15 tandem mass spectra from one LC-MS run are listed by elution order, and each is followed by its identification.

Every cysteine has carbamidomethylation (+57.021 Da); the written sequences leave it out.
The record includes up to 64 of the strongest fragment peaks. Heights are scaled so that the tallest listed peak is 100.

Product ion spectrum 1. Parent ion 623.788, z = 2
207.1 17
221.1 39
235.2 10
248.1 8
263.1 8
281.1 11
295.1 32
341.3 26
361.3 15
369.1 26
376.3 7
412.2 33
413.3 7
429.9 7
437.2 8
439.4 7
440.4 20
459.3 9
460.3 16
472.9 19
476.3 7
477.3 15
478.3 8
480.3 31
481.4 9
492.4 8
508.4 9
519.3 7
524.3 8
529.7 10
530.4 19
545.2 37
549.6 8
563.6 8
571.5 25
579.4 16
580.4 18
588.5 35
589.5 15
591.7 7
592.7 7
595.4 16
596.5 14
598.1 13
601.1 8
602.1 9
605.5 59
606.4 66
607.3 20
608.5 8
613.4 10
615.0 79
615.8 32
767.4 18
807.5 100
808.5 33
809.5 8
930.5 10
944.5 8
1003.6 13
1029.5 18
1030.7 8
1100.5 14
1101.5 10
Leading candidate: STNHPDDYVAK [near certain, 99%]
Explained peaks: y7+ = 807.5, parent-H2O++ = 615.0, a4+ = 412.2, y7+ 13C = 808.5, y4+ = 480.3, b4+ = 440.4, y8++ = 472.9, b7+ = 767.4, y10++ = 580.4, b9+ = 1029.5, y5+ = 595.4, b10+ = 1100.5, b8+ = 930.5, b10+ 13C = 1101.5, y4+ 13C = 481.4, y8+ = 944.5, b5-H2O+ = 519.3

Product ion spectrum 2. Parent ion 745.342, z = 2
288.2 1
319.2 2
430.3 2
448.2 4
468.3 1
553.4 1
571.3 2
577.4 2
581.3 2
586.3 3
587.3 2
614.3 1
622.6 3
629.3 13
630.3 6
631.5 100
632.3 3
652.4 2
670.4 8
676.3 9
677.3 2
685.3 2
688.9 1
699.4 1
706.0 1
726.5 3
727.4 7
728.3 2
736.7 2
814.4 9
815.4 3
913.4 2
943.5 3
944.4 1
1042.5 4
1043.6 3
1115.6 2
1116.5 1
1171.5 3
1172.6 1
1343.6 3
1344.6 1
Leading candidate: IDARENDVEEGDK [near certain, 99%]
Explained peaks: y11++ = 631.5, b7+ = 814.4, y6+ = 676.3, b9+ = 1042.5, y4+ = 448.2, b10++ = 586.3, b12+ = 1343.6, b7+ 13C = 815.4, b10+ = 1171.5, b9+ 13C = 1043.6, b8+ = 913.4, y3+ = 319.2, y6+ 13C = 677.3, b12+ 13C = 1344.6, b6+ = 699.4

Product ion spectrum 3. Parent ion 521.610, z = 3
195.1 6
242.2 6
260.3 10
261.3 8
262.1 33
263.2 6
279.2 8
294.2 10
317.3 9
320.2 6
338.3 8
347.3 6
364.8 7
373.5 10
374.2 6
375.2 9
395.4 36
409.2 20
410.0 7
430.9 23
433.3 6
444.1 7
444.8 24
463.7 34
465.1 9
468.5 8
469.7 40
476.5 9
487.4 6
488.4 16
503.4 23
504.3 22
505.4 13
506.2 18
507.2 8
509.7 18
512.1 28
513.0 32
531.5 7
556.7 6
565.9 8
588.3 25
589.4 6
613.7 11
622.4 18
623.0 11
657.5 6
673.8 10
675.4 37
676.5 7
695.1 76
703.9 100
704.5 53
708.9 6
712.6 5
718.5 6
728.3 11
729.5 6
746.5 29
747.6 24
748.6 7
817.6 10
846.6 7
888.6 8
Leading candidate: GVYIREVASGSPAEK [near certain, 99%]
Explained peaks: y13++ = 703.9, y13+++ = 469.7, y7+ = 675.4, y8+ = 746.5, y6+ = 588.3, b8++ = 444.8, b7++ = 409.2, y12++ = 622.4, b7+ = 817.6, y7++ = 338.3, b8+ = 888.6, y11++ = 565.9, y5+ = 531.5, y7+ 13C = 676.5, b6+ = 718.5, b14++ = 708.9, b3+ = 320.2, y3+ = 347.3, b4+ = 433.3

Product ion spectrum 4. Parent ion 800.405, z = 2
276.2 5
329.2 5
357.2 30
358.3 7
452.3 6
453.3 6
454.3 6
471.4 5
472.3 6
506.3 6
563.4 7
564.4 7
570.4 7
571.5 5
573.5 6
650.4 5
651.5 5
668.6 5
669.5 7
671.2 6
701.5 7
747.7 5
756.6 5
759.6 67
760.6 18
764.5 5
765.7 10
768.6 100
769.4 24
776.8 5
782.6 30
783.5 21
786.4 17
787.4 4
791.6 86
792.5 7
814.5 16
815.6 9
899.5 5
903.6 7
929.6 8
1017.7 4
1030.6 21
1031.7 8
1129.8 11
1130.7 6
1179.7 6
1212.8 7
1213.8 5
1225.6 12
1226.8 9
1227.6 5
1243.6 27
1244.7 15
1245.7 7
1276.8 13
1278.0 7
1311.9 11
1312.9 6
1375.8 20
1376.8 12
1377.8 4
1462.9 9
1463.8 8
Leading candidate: HSVM[Oxidation]VTDLQTDPLK [near certain, 99%]
Explained peaks: parent-H2O++ = 791.6, y3+ = 357.2, b11+ = 1243.6, y9+ = 1030.6, y12+ = 1375.8, b7+ = 786.4, y7+ = 814.5, b11+ 13C = 1244.7, y11+ = 1276.8, b11-H2O+ = 1225.6, y12+ 13C = 1376.8, y10+ = 1129.8, b11-H2O+ 13C = 1226.8, y7+ 13C = 815.6, y13+ = 1462.9, y13+ 13C = 1463.8, y9+ 13C = 1031.7, y8+ = 929.6, y11+ 13C = 1278.0, b5+ = 570.4, y6+ = 701.5, y3+ 13C = 358.3, y4+ = 472.3, y4-H2O+ = 454.3, y5+ = 573.5, y10+ 13C = 1130.7, b4-H2O+ = 453.3, b4+ = 471.4, b8+ = 899.5, b7+ 13C = 787.4

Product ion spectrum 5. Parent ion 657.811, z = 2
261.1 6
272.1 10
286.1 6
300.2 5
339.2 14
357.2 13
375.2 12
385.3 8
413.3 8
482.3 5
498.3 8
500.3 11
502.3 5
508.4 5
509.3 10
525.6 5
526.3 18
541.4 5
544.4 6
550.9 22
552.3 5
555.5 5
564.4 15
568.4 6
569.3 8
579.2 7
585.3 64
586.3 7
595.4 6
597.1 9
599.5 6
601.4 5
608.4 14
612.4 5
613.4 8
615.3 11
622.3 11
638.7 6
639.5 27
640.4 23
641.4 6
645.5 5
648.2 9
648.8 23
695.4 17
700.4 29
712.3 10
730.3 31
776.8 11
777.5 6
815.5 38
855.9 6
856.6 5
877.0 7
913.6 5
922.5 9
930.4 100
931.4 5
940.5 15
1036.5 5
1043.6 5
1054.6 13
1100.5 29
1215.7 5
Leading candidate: VDGLDDDPLNNK [near certain, 99%]
Explained peaks: y8+ = 930.4, y5+ = 585.3, y7+ = 815.5, b7+ = 730.3, y6+ = 700.4, y10+ = 1100.5, parent-H2O++ = 648.8, y10++ = 550.9, b9+ = 940.5, y11++ = 608.4, a4+ or y3-H2O+ = 357.2, b10+ = 1054.6, y3+ = 375.2, b6+ = 615.3, b5+ = 500.3, b3+ = 272.1, b7-H2O+ = 712.3, b9-H2O+ = 922.5, b4+ = 385.3, y5+ 13C = 586.3, y2+ = 261.1, y5-NH3+ = 568.4, y11+ = 1215.7, y8+ 13C = 931.4, b5-H2O+ = 482.3, y9+ = 1043.6, b10-H2O+ = 1036.5

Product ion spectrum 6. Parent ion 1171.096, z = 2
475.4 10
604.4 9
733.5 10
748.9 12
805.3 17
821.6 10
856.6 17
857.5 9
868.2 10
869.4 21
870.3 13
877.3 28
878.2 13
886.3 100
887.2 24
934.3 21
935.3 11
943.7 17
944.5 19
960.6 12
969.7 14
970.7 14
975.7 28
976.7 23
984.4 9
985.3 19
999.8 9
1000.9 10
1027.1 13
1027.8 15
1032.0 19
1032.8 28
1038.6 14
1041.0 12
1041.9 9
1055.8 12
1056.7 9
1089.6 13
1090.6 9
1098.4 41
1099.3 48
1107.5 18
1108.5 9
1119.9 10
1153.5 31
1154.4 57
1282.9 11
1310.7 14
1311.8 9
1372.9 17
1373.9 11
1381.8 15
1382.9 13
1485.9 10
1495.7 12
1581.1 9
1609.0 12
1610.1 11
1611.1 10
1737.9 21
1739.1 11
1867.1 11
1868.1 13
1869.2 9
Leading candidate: VNELDERIGHFANIEETLNK [near certain, 99%]
Explained peaks: y15++ = 886.3, b19++ = 1098.4, b15+ = 1737.9, b7+ = 856.6, y16++ or y8-NH3+ = 943.7, y12+ = 1372.9, b12+ = 1381.8, b8+ = 969.7, b11+ = 1310.7, b12+ 13C = 1382.9, y8+ = 960.6, b13+ = 1495.7, b14+ = 1609.0, b14+ 13C = 1610.1, b16+ = 1867.1, y12+ 13C = 1373.9, y4+ = 475.4, y14++ = 821.6, y6+ = 733.5, y13+ = 1485.9, b11+ 13C = 1311.8, y5+ = 604.4, b7+ 13C = 857.5

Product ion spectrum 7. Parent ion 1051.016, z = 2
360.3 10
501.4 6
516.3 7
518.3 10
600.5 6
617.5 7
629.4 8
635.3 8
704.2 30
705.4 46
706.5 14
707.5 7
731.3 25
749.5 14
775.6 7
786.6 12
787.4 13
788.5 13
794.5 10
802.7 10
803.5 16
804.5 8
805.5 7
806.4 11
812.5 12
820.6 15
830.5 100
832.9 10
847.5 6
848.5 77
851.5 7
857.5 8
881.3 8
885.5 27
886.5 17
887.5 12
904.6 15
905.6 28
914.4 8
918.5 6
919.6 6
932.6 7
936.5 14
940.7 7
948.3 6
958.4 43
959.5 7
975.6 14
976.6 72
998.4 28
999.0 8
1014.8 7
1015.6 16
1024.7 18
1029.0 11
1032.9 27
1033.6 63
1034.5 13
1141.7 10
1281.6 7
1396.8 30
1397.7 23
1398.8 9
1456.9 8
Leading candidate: GGQAAFIDAEHALDPVYAQK [very likely, 90%]
Explained peaks: y6+ = 705.4, b14+ = 1396.8, b14+ 13C = 1397.7, a9+ or y7-NH3+ = 803.5, y7+ = 820.6, y6+ 13C = 706.5, y10+ = 1141.7, y13+ = 1456.9, a10+ = 932.6, b13+ = 1281.6, a7+ = 617.5

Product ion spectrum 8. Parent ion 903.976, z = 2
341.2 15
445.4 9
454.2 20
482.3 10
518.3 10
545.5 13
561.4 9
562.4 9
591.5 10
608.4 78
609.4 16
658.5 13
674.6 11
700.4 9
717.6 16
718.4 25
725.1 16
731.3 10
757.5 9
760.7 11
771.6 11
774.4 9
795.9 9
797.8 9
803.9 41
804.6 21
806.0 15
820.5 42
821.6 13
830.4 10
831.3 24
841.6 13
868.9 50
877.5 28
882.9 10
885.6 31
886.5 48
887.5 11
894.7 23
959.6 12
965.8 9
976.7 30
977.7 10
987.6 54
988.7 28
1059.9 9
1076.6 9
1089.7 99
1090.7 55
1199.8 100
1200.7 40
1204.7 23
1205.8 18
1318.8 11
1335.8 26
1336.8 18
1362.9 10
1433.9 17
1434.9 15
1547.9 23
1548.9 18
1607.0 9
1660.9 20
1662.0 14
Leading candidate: SISALMDIRPDYANLK [near certain, 99%]
Explained peaks: b11+ = 1199.8, y9+ = 1089.7, y5+ = 608.4, y9+ 13C = 1090.7, b9+ = 987.6, y7+ = 820.5, y14++ = 803.9, b11+ 13C = 1200.7, y8+ = 976.7, b9+ 13C = 988.7, y11+ = 1335.8, b7+ = 718.4, y10+ = 1204.7, b14+ = 1547.9, b15+ = 1660.9, y11+ 13C = 1336.8, y10+ 13C = 1205.8, b14+ 13C = 1548.9, b13+ = 1433.9, y5+ 13C = 609.4, y12++ = 725.1, b13++ = 717.6, b13+ 13C = 1434.9, b4-H2O+ = 341.2, b15+ 13C = 1662.0, y7+ 13C = 821.6, y9++ = 545.5, y8-NH3+ or a9+ = 959.6, y13++ = 760.7, b12+ = 1362.9, y8+ 13C = 977.7, y5-NH3+ or b11-H2O++ = 591.5, y14+ = 1607.0, b7-H2O+ = 700.4, y4+ = 445.4, b14++ = 774.4

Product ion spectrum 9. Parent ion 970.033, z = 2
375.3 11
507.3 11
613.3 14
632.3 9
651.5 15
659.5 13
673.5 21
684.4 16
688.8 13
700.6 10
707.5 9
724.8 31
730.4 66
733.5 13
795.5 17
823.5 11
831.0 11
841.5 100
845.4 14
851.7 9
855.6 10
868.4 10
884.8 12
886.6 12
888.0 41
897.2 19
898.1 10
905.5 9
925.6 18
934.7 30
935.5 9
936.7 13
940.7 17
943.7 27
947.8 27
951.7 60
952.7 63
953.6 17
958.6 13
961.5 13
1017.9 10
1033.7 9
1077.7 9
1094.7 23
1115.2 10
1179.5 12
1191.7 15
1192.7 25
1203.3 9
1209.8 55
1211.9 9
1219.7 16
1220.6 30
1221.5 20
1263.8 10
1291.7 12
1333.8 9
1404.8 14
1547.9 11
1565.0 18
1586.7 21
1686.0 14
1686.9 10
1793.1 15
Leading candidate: QENRLLNIIDANAVLDK [near certain, 99%]
Explained peaks: y15++ = 841.5, y7+ = 730.4, b10+ = 1209.8, b10-NH3+ = 1192.7, b9+ = 1094.7, b16++ or y16-H2O++ = 897.2, b14+ = 1565.0, b16+ or y16-H2O+ = 1793.1, b10-H2O+ = 1191.7, a5+ = 613.3, y8+ = 845.4, y6+ = 659.5, b13++ = 733.5, parent-H2O++ = 961.5, y9+ = 958.6, y3+ = 375.3, b14-NH3+ = 1547.9, b7+ = 868.4, b11-NH3+ = 1263.8, b7-NH3+ = 851.7, b9-NH3+ = 1077.7

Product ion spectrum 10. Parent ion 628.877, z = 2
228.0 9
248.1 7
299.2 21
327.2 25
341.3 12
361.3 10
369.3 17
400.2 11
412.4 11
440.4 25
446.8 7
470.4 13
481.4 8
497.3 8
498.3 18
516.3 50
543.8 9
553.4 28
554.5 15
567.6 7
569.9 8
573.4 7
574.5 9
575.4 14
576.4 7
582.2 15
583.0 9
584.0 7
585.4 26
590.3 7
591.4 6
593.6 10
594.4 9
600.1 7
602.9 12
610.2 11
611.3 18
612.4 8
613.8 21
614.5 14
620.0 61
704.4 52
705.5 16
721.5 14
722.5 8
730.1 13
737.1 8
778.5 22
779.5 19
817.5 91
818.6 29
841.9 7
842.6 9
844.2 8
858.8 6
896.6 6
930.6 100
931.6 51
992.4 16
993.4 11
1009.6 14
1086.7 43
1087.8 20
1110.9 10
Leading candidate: AVGVLIEDVLTK [near certain, 99%]
Explained peaks: y8+ = 930.6, y7+ = 817.5, parent-H2O++ = 620.0, y6+ = 704.4, y8+ 13C = 931.6, y10+ = 1086.7, y7+ 13C = 818.6, b6+ = 553.4, b5+ = 440.4, b4+ = 327.2, a4+ = 299.2, y10+ 13C = 1087.8, y6+ 13C = 705.5, b10+ = 1009.6, y5+ = 575.4, a5+ = 412.4, y11++ = 593.6, y3+ = 361.3, y2+ = 248.1, y5+ 13C = 576.4, b9+ = 896.6

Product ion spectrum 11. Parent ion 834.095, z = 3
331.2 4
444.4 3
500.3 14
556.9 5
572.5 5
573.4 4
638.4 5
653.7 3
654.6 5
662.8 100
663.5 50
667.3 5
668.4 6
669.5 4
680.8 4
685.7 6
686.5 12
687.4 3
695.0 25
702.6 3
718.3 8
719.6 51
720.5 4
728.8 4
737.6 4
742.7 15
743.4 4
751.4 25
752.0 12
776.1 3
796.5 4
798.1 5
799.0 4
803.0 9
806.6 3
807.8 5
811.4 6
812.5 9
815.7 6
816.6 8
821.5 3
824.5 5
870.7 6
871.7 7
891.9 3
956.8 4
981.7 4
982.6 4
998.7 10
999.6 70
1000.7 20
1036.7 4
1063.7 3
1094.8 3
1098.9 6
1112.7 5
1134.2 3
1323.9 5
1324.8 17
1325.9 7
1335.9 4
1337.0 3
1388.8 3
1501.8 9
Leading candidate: QADELRFNEDGLIPAIVQDAASK [very likely, 90%]
Explained peaks: y10+ = 999.6, b12++ = 695.0, b13++ = 751.4, y10+ 13C = 1000.7, b13-H2O++ = 742.7, y10++ = 500.3, b13+ = 1501.8, y7+ = 718.3, b20++ = 1098.9, y11++ = 556.9, b11++ = 638.4, y11+ = 1112.7, y10-NH3+ = 982.6, y10-H2O+ = 981.7, b21++ = 1134.2, b12+ = 1388.8, b4+ = 444.4

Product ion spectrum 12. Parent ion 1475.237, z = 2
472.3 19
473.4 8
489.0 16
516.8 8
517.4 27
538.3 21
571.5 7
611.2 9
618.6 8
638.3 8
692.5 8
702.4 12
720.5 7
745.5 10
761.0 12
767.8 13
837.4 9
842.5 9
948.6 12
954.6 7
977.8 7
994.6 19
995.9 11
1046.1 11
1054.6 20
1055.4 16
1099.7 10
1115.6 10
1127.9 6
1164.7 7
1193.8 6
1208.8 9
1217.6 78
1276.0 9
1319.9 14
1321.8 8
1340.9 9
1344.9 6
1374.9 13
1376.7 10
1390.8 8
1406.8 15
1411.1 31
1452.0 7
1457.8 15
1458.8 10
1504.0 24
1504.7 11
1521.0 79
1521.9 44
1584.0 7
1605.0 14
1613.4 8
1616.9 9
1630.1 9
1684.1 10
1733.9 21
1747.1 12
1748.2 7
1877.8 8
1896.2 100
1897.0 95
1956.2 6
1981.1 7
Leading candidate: AGAAFVPIDPDYPDQRIEYILQDSGAK [very likely, 90%]
Explained peaks: y16+ = 1896.2, y16+ 13C = 1897.0, y13+ = 1521.0, b12+ or y21++ = 1217.6, y13+ 13C = 1521.9, y25++ = 1411.1, b6+ = 517.4, b11+ = 1054.6, y9+ = 994.6, y12-H2O+ = 1374.9, y13++ = 761.0, y16++ = 948.6, b9+ = 842.5, b18+ = 1956.2

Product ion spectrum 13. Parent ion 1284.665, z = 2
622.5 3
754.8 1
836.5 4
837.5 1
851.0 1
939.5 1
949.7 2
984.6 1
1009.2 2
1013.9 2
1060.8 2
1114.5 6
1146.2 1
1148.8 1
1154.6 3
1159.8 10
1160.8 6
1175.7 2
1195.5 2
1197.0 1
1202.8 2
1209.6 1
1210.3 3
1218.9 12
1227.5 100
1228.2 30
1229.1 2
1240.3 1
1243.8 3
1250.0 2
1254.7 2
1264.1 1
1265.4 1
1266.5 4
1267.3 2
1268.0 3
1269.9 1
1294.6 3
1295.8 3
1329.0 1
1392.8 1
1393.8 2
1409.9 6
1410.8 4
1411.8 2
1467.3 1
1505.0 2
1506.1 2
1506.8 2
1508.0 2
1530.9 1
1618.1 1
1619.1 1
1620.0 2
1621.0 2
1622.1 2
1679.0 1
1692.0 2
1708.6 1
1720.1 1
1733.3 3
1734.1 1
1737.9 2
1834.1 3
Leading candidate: DPEISRYSLNSFPILTLSVSSDK [near certain, 99%]
Explained peaks: y22++ = 1227.5, y11+ = 1159.8, b12+ = 1409.9, y20++ = 1114.5, y11+ 13C = 1160.8, b12+ 13C = 1410.8, y8+ = 836.5, b16+ = 1834.1, y6+ = 622.5, b14+ = 1620.0, y9+ = 949.7, b14+ 13C = 1621.0, y8+ 13C = 837.5

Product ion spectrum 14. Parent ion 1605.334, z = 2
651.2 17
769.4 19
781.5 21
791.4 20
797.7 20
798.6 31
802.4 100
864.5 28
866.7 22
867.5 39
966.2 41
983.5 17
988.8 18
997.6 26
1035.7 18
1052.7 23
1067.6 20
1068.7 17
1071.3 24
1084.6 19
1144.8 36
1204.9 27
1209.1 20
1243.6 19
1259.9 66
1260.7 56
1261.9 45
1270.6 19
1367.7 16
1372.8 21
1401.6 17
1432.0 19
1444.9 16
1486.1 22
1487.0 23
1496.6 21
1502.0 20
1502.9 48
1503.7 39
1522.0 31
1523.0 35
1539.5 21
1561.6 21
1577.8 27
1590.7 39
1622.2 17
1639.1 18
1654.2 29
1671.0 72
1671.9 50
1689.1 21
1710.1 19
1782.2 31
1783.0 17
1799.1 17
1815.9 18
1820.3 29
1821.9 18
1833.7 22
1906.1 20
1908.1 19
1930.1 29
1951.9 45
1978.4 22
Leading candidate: GQGIQLEAWSPLMQGQLLDNEVLTQIAEK [very likely, 90%]
Explained peaks: y7+ = 802.4, y15+ = 1671.0, y11+ = 1259.9, y11+ 13C = 1260.7, y15+ 13C = 1671.9, y10+ = 1144.8, y17+ = 1930.1, y13+ 13C = 1487.0, b10-H2O+ = 1052.7, y13+ = 1486.1, y12+ = 1372.8, b8+ = 797.7, a8+ = 769.4, y16+ = 1799.1, b9+ = 983.5

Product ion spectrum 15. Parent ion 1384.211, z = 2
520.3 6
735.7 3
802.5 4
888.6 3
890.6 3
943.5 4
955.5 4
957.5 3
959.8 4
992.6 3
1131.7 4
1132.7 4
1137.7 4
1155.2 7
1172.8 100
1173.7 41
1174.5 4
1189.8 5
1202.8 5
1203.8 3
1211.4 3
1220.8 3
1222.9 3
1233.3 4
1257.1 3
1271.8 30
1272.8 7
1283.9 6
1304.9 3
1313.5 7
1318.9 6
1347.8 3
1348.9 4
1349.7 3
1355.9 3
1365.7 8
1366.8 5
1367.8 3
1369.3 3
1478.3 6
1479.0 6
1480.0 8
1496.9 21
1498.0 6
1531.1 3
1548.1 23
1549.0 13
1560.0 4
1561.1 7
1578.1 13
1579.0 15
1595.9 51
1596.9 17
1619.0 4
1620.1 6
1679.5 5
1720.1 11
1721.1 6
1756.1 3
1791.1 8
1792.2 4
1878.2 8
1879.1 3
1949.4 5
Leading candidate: AGNLYTQAASATAYLVPEILSIEEDK [very likely, 90%]
Explained peaks: y10+ = 1172.8, b16+ = 1595.9, y10+ 13C = 1173.7, y11+ = 1271.8, y13+ = 1548.1, b15+ = 1496.9, b16+ 13C = 1596.9, b16-NH3+ = 1579.0, b16-H2O+ = 1578.1, y13+ 13C = 1549.0, y15+ = 1720.1, y16+ = 1791.1, y17+ = 1878.2, b14-H2O+ = 1365.7, b15-NH3+ = 1480.0, y11+ 13C = 1272.8, b15+ 13C = 1498.0, b15-H2O+ = 1479.0, y15+ 13C = 1721.1, y4+ = 520.3, b13-H2O+ = 1202.8, y16+ 13C = 1792.2, y14+ = 1619.0, b12-NH3+ = 1132.7, y25++ = 1348.9, b12-H2O+ = 1131.7, b8-NH3+ = 802.5, y17+ 13C = 1879.1, a14+ = 1355.9, b9+ = 890.6, b13+ = 1220.8

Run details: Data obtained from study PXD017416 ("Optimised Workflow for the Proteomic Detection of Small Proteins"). Taxonomy: Bacillus subtilis subsp. subtilis str. 168. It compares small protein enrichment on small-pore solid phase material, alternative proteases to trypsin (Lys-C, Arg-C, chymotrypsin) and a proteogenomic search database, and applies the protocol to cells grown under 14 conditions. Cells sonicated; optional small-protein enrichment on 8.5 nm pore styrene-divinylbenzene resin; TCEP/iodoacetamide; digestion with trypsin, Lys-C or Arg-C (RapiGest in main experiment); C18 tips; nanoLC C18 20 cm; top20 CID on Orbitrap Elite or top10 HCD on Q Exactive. Sample details: strain: 168 trp+; material: cells (intracellular proteins); extract: Lys-C digest; method: LTQ Orbitrap Elite, CID. Enzymatic digestion was performed using trypsin. For these spectra the fragmentation method was CID. Expect fragment mass errors of up to 0.5 m/z.